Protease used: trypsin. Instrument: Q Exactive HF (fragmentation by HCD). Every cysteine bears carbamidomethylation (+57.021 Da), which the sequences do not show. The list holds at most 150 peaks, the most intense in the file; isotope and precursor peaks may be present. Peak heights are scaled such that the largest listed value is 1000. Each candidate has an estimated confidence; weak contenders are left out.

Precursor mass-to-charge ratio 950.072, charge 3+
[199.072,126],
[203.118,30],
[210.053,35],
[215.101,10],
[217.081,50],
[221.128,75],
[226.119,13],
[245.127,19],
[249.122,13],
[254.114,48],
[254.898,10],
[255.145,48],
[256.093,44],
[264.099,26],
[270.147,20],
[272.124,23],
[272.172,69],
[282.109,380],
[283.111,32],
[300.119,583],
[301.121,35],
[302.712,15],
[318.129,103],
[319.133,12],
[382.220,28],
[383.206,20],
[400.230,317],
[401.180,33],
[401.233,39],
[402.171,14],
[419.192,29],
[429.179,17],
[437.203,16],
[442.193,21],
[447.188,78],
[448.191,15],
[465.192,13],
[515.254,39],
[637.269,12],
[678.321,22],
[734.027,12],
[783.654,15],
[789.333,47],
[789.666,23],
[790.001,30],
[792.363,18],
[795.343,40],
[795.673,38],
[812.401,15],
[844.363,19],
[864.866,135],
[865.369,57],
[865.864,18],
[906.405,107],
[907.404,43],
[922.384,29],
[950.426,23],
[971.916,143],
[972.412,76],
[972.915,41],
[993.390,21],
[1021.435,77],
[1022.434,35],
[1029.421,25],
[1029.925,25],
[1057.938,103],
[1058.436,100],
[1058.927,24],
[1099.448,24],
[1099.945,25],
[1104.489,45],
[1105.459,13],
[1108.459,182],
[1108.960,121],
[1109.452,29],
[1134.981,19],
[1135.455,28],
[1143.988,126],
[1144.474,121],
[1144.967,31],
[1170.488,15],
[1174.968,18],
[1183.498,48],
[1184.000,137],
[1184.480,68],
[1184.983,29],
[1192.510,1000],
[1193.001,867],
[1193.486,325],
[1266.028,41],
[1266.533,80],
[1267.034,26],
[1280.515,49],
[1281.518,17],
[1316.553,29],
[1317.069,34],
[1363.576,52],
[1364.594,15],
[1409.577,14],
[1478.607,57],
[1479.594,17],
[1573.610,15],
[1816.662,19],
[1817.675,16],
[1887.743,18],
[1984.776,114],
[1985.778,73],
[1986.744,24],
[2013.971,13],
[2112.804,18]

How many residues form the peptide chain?
25 residues long.

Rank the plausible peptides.
DTTFPATGDVDRYESGDDNNYDQPR
How sure: 99%

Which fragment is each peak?
199.072 (b(2)-H2O); 215.101 (DV internal); 217.081 (b(2)); 226.119 (QP internal); 245.127 (FP internal); 249.122 (y(4)-H2O²⁺); 255.145 (y(2)-NH3); 270.147 (PAT internal); 272.124 (GDV internal); 272.172 (y(2)); 300.119 (b(3)-H2O); 301.121 (b(3)-H2O isotope); 318.129 (b(3)); 319.133 (b(3) isotope); 382.220 (y(3)-H2O); 383.206 (y(3)-NH3); 400.230 (y(3)); 401.233 (y(3) isotope); 437.203 (a(4)); 442.193 (PATGD internal); 447.188 (b(4)-H2O); 448.191 (b(4)-H2O isotope); 465.192 (b(4)); 515.254 (y(4)); 678.321 (y(5)); 792.363 (y(6)); 844.363 (y(22)³⁺); 864.866 (y(14)²⁺); 865.369 (y(14)²⁺ isotope); 865.864 (y(14)²⁺ 2nd isotope); 906.405 (y(7)); 907.404 (y(7) isotope); 922.384 (y(15)²⁺); 971.916 (b(18)²⁺); 972.412 (b(18)²⁺ isotope); 972.915 (b(18)²⁺ 2nd isotope); 1021.435 (y(8)); 1022.434 (y(8) isotope); 1029.421 (y(17)²⁺); 1029.925 (y(17)²⁺ isotope); 1057.938 (y(18)²⁺); 1058.436 (y(18)²⁺ isotope); 1099.448 (y(19)-H2O²⁺); 1099.945 (y(19)-H2O²⁺ isotope); 1108.459 (y(19)²⁺); 1108.960 (y(19)²⁺ isotope); 1109.452 (y(19)²⁺ 2nd isotope); 1134.981 (y(20)-H2O²⁺); 1135.455 (y(20)-NH3²⁺); 1143.988 (y(20)²⁺); 1183.498 (y(21)-H2O²⁺); 1184.000 (y(21)-NH3²⁺); 1192.510 (y(21)²⁺); 1193.486 (y(10)); 1266.028 (y(22)²⁺); 1266.533 (y(22)²⁺ isotope); 1267.034 (y(22)²⁺ 2nd isotope); 1280.515 (y(11)); 1281.518 (y(11) isotope); 1316.553 (y(23)²⁺); 1409.577 (y(12))